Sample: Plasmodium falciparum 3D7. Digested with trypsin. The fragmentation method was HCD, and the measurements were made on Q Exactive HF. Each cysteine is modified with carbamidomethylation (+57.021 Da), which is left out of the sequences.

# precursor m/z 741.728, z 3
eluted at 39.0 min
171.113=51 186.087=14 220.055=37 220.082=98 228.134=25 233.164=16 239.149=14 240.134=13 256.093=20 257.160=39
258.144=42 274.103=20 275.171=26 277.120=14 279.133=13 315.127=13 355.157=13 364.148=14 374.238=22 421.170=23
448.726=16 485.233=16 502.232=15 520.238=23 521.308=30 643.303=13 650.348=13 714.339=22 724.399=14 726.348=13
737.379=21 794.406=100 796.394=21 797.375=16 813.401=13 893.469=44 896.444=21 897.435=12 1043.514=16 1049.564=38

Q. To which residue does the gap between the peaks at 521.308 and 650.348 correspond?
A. Difference 129.040, in line with glutamate (E) (residue mass 129.043).

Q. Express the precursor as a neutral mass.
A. Neutral mass: 2222.162 Da; formula: (m/z − 1.00728) × 3.

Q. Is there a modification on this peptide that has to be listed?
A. None.

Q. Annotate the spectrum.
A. 275.17 (y_2) | 374.24 (y_3) | 521.31 (y_4) | 650.35 (y_5) | 737.38 (y_6) | 794.41 (y_7) | 893.47 (y_8) | 1049.56 (y_10) | 171.11 (b_2) | 485.23 (b_5) | 714.34 (b_7) | 813.40 (b_8) | 257.16 (y_2-H2O) | 258.14 (y_2-NH3) | 896.44 (b_9-H2O) | 897.44 (b_9-NH3) | 1043.51 (b_10-H2O) | 186.09 (int. AN) | 228.13 (int. QV) | 256.09 (int. GSE-H2O) | 274.10 (int. GSE) | 277.12 (int. EF) | 315.13 (int. ANE) | 364.15 (int. SEF) | 421.17 (int. GSEF)

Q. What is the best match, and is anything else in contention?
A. AVANETQVTFIGVVGSEFVQK
ID confidence: 0.99